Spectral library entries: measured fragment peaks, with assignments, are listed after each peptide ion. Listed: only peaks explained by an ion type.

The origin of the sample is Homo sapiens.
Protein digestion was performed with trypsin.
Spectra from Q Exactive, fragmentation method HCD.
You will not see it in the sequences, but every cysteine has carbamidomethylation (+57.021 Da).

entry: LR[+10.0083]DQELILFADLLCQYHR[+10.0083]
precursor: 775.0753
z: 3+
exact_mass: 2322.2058
mzs: [120.081, 878.496, 773.337, 991.580, 765.411, 886.421, 185.127, 1114.533, 652.329, 201.123, 1324.711, 1185.570, 999.505, 334.139, 1332.636, 613.308, 322.186, 850.502, 485.249, 439.751, 110.072, 963.587, 229.118, 383.210, 261.160, 447.223, 233.165, 199.180, 219.113, 496.296, 1138.652, 1445.723, 227.176, 387.171, 500.256, 136.076, 443.714, 300.154, 133.043, 243.133, 737.416, 289.096, 191.118, 1437.792, 1110.647, 756.305, 101.071, 557.769]
intensities: [10000, 8042, 6113, 5601, 5225, 4585, 3970, 3003, 2954, 2817, 2815, 2520, 2295, 1981, 1942, 1797, 1793, 1735, 1552, 1505, 1302, 1261, 1240, 1216, 1188, 1016, 995, 913, 787, 773, 732, 646, 643, 626, 596, 592, 591, 539, 534, 523, 520, 519, 489, 463, 426, 397, 393, 365]
annotation: ["imm(F)", "b7", "y5", "b8", "b6", "y6", "y1", "y8", "b5", "DL-CO internal", "b11", "y9", "y7", "FAD internal", "y10", "y4", "y2", "a7", "y3", "b7 2+", "imm(H)", "a8", "DL internal", "b6 2+", "LF internal", "LFAD internal", "LF-CO internal", "LI-CO internal", "FA internal", "b8 2+", "b9", "y11", "LI internal", "y5 2+", "y7 2+", "imm(Y)", "y6 2+", "ADL internal", "imm(C(cam))", "EL internal", "a6", "CQ internal", "FA-CO internal", "b12", "a9", "y5-NH3", "imm(Q)", "y8 2+"]
Conf.: very strong, 99%

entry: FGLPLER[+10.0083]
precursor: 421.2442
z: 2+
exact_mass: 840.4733
mzs: [120.081, 524.305, 183.149, 211.144, 205.097, 185.127, 694.410, 262.656, 427.254, 177.102, 314.169, 637.388, 340.186]
intensities: [10000, 8306, 4666, 3496, 2661, 2600, 2410, 1943, 1201, 1015, 608, 560, 399]
annotation: ["imm(F)", "y4", "LP-CO internal", "LP internal", "b2", "y1", "y6", "y4 2+", "y3", "a2", "y2", "y5", "PLE internal"]
Conf.: very strong, 99%

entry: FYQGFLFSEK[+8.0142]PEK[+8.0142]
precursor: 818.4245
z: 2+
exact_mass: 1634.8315
mzs: [120.081, 136.076, 283.144, 381.222, 137.116, 101.071, 1197.650, 880.474, 993.560, 517.332, 733.405, 311.139, 292.129, 333.156, 155.127, 654.848, 227.102, 186.088, 318.182, 654.351, 1308.680, 266.158, 1140.628, 261.159, 496.218, 353.192, 439.198, 233.165, 363.211, 1325.705, 199.107, 102.056, 349.152, 346.140, 500.260, 205.097, 646.379, 364.150, 468.221]
intensities: [10000, 9170, 8955, 5884, 4902, 4626, 3201, 2966, 2505, 2433, 2330, 2152, 1807, 1714, 1609, 1350, 1301, 1154, 1118, 1000, 985, 935, 917, 903, 889, 848, 798, 797, 741, 733, 670, 651, 634, 585, 570, 544, 515, 455, 406]
annotation: ["imm(F)", "imm(Y)", "a2", "y3", "y1-H2O", "imm(Q)", "y10", "y7", "y8", "y4", "y6", "b2", "YQ internal", "QGF internal", "y1", "y11-NH3 2+", "PE internal", "QG internal", "GFL internal", "y11-H2O 2+", "y11-NH3", "y2-H2O", "y9", "FL internal", "b4", "SEK[+8.0142] internal", "b3", "FL-CO internal", "y3-H2O", "y11", "PE-CO internal", "imm(E)", "YQG internal", "FSE-H2O internal", "FSEK[+8.0142] internal", "GF internal", "y5", "FSE internal", "a4"]
Conf.: very strong, 99%

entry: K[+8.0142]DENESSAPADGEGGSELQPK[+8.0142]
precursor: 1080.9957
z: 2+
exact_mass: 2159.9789
mzs: [252.179, 1292.614, 869.368, 137.116, 1009.498, 363.210, 234.168, 155.126, 362.226, 1152.490, 851.355, 823.443, 493.320, 624.267, 798.328, 711.296, 381.184, 1363.657, 1071.983, 1537.715, 380.237, 1910.801, 841.373, 244.091, 607.243, 1124.517, 1450.670, 252.143, 101.071, 1909.801, 495.225, 478.202, 470.189, 234.133, 766.415, 1275.592, 331.123, 1338.551, 363.170, 622.358, 488.159, 284.121, 313.111, 1037.455, 242.150]
intensities: [10000, 5234, 4312, 3354, 2979, 1898, 1855, 1685, 1501, 1488, 1273, 1149, 1136, 1115, 992, 915, 913, 911, 907, 899, 795, 782, 709, 682, 681, 668, 662, 646, 567, 512, 500, 495, 469, 463, 450, 444, 440, 410, 403, 397, 394, 388, 387, 379, 364]
annotation: ["y2", "y13", "b8", "y1-H2O", "y10", "y3-NH3", "y2-H2O", "y1", "y3-H2O", "b11", "b8-H2O", "y8", "y4", "b5", "b7", "b6", "b3", "y14", "precursor-H2O 2+", "y16", "y3", "b19 M+1", "a8", "EN internal", "b5-NH3", "y11", "y15", "b2", "imm(Q)", "b19", "b4", "b4-NH3", "PADGE internal", "b2-H2O", "y7", "y13-NH3", "NES internal", "b13", "b3-H2O", "y5", "DENE internal", "PAD internal", "NES-H2O internal", "b10", "LQ internal"]
Conf.: very strong, 99%

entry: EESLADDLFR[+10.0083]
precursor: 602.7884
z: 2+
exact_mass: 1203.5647
mzs: [746.368, 120.081, 445.279, 560.306, 946.484, 675.330, 231.097, 173.128, 185.127, 241.081, 328.113, 102.055, 859.456, 201.123, 259.091, 332.194, 302.097, 346.123, 415.178, 229.117, 441.196, 344.145]
intensities: [10000, 5967, 4595, 4561, 4380, 4304, 3928, 3840, 3831, 3423, 2327, 2252, 1769, 1719, 1716, 1267, 905, 811, 629, 483, 426, 411]
annotation: ["y6", "imm(F)", "y3", "y4", "y8", "y5", "a2", "SL-CO internal", "y1", "b2-H2O", "b3-H2O", "a1", "y7", "SL internal", "b2", "y2", "ADD internal", "b3", "LADD internal", "DL internal", "b4-H2O", "DDL internal"]
Conf.: very strong, 99%